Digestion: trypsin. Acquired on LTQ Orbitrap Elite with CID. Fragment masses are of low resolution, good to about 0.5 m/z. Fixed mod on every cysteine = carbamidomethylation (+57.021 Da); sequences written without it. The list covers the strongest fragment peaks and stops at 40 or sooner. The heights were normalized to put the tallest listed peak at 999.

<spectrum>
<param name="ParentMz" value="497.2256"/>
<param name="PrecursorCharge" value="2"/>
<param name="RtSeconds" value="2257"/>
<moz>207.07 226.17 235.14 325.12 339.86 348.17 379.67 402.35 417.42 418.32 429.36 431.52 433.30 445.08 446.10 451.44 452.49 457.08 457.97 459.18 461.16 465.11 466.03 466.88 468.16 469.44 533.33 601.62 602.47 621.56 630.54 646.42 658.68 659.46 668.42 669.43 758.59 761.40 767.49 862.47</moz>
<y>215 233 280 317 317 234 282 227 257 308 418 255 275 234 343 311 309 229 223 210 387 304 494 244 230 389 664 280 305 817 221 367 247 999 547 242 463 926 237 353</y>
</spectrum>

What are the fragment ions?
761.40: y6; 533.33: y4; 461.16: b4; 646.42: y5; 862.47: y7; 418.32: y3; 433.30: a4; 348.17: b3

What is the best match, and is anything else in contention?
MTDIDGRW (99%)